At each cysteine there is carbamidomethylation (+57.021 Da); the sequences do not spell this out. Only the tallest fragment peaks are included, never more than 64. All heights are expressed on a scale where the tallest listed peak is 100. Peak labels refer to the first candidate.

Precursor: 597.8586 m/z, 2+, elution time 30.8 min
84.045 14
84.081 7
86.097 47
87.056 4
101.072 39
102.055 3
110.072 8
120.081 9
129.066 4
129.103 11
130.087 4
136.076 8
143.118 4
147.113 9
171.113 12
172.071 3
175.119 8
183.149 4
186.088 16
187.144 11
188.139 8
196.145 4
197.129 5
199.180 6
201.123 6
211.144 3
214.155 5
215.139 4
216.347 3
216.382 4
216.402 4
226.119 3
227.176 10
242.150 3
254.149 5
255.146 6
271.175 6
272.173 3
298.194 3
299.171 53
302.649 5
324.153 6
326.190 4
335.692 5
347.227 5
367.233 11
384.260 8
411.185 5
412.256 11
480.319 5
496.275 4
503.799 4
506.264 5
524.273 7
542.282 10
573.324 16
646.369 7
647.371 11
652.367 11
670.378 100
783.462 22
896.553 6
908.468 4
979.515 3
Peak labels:
670.378	y6
299.171	b3
86.097	imm. L/I
101.072	imm. Q
783.462	y7
186.088	internal-GQ
573.324	y5
84.045	imm. E-H2O
171.113	b2
129.103	y1-H2O
652.367	y6-H2O
412.256	b4
227.176	internal-IL
147.113	y1
384.260	a4
524.273	internal-PPESL
84.081	imm. K-NH3
896.553	y8
271.175	a3
199.180	internal-IL-CO
201.123	internal-SL
324.153	internal-PPE
335.692	y6^2
214.155	internal-QI-CO
347.227	y3
411.185	internal-PPES
130.087	y1-NH3
503.799	y9-H2O^2
143.118	a2
183.149	internal-LP-CO
242.150	internal-QI
211.144	internal-LP
102.055	imm. E
Top hit: LGQILPPESLK
Estimated confidence: firm
Close rivals: none
Modified residues: none
Precursor mass error: +0.6 ppm
Explained intensity: 73%
Cleavages seen: 7 of 10
Protein: Elongation factor 1 delta (EmuJ_000517100, A0A068Y6R4)
Location: 96-106
Observed mass: 1193.703 Da

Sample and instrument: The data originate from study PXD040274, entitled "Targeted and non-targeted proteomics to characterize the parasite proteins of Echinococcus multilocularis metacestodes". Organism: Echinococcus multilocularis. The study characterises the proteome of in vitro grown Echinococcus multilocularis metacestodes, comparing vesicle tissue, vesicle fluid and conditioned culture medium, plus vesicle fluid from infected mice, and uses targeted proteomics to follow uptake of HA-tagged antigen B subunits. Sample details: material: metacestode vesicle tissue; method: nanoLC C18, Q Exactive, data-dependent label-free. Digest: trypsin. Spectra were acquired by HCD fragmentation.